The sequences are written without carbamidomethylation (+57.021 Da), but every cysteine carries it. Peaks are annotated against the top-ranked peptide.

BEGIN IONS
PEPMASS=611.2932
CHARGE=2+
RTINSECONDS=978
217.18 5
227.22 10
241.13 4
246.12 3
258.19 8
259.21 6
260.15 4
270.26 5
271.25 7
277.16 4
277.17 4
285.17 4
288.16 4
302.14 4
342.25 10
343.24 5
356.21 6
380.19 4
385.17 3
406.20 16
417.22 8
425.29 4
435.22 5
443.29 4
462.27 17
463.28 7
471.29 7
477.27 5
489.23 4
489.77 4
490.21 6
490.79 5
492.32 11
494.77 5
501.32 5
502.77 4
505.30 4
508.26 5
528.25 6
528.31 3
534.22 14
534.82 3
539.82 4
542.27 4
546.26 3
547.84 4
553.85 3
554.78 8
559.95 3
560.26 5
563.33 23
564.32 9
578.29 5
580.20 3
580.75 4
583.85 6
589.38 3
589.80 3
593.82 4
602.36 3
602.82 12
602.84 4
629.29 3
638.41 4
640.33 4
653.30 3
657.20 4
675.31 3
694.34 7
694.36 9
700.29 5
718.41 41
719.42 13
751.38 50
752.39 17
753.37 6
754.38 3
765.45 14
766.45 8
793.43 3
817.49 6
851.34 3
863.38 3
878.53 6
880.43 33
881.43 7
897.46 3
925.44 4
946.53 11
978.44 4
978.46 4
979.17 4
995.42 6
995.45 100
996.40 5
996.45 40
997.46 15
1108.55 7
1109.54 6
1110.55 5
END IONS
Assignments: 227.22 b2; 258.19 y2-H2O; 342.25 b3; 443.29 a4; 462.27 y3; 463.28 y3 M+1; 471.29 b4; 528.25 b5; 554.78 y9 2+; 563.33 y4; 564.32 y4 M+1; 694.36 y5; 751.38 y6; 752.39 y6 M+1; 863.38 y7-NH3; 880.43 y7; 881.43 y7 M+1; 946.53 b8; 978.44 y8-NH3; 995.45 y8; 996.40 y8 M+1; 1108.55 y9; 1109.54 y9 M+1
Suggested sequence: LLDEGMTWEK
Conf.: 0.99
PTMs: none | Monoisotopic mass: 1220.5747 Da | Matched intensity: 44% | Bonds covered: 8 of 9 | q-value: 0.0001 | Order not fixed by the main ion series: E9-K10

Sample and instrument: Species of origin: Saccharomyces cerevisiae. Conditions of this sample: strain: BY4741; material: isolated vacuoles; genotype: vps35 deletion; time: stationary phase. The digesting enzyme was trypsin. Fragments were measured at unit resolution, so match them within 0.5 m/z.